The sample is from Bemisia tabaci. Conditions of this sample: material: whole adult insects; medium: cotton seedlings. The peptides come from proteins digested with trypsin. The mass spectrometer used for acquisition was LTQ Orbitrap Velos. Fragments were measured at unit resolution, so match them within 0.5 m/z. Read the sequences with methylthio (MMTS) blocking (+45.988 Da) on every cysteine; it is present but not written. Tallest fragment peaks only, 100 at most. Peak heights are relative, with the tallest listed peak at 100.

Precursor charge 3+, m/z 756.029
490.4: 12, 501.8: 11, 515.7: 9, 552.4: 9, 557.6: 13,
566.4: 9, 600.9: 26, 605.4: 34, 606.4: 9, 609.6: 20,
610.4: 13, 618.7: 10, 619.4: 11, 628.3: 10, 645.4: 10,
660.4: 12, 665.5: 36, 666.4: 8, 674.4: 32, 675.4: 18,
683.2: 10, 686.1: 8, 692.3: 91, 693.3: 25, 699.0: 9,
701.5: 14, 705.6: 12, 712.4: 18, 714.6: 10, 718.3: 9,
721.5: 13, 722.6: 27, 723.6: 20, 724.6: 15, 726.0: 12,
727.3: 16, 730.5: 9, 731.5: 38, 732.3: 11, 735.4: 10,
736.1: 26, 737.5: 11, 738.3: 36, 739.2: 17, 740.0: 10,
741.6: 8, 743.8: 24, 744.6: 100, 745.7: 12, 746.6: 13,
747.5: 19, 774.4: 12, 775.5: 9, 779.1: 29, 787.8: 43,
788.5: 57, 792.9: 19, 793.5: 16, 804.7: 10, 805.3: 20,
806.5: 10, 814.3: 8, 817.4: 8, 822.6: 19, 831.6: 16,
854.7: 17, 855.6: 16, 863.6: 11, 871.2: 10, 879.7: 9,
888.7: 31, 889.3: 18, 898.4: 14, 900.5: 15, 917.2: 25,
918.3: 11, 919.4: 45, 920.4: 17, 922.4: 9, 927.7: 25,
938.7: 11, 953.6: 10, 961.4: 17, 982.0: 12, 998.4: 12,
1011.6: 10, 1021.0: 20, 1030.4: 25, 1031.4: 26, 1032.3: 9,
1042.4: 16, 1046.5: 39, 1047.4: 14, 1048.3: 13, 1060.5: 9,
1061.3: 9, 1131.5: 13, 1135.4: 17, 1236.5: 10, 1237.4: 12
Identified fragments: y4 605.4 | y5 +S 692.3 | y7 +NL 919.4 | y9 +SE 1135.4 | y10 +T 1236.5 | y10++ 618.7 | b10 1131.5 | b10++ 566.4 | b12++ +SE 674.4 | b13++ +N 731.5 | b14++ +L 787.8 | b15++ +S 831.6 | b16++ +D 888.7 | b17++ +W 982.0 | b18++ +E 1046.5 | y6 or y13++ 805.3 | b9 or y8-H2O 1030.4 | y4 iso1 606.4 | y5 iso1 693.3 | y7 iso1 920.4
Best match: VGDNRDFLLTSENLSDWER
Probability: 0.99
Next best: nothing close
Modified residues: none
Monoisotopic mass: 2265.0662 Da
Bonds covered: 9 of 18
Protein match: Cyclase (BEMITA_LOCUS2770, A0A9P0A356)
Protein's organism: Bemisia tabaci
Neutral mass: 2265.065 Da
Order taken from the database: V1-L9, S11-E12